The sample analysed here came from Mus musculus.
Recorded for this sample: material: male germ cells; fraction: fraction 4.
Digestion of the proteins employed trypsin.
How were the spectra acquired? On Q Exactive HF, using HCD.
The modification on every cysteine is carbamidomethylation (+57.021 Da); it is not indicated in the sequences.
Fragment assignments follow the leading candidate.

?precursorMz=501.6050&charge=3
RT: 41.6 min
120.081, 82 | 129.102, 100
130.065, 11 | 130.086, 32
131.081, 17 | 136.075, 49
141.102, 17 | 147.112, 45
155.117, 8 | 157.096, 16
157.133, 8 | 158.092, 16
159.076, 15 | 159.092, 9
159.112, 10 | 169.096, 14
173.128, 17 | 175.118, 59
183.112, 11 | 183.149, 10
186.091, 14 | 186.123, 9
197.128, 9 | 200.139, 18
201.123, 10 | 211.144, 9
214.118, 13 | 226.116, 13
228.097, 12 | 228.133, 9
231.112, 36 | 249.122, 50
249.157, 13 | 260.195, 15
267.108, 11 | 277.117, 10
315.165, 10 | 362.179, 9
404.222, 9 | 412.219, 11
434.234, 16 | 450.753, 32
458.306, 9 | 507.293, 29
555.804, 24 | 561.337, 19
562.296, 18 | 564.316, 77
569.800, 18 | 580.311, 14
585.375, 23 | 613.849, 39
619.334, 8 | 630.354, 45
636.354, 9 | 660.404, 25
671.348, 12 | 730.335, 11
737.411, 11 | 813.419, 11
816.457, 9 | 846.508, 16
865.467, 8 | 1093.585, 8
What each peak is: imm F = 120.081 | y10^2 = 564.316 | y1 = 175.118 | a2 = 249.122 | y6 = 630.354 | y11^2 = 613.849 | y8^2 = 450.753 | y9^2 = 507.293 | y10-NH3^2 = 555.804 | b10-NH3^2 = 562.296 | y1-NH3 = 158.092 | y4 = 434.234 | b2 = 277.117
Proposed sequence: EFVNLNRPVASTR - 0.99
PTMs: none | Formula: C65H107N21O20 | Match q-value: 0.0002 | Protein match: 18S rRNA aminocarboxypropyltransferase (Tsr3, Q5HZH2) | Residues: 243-255 | Species: Mus musculus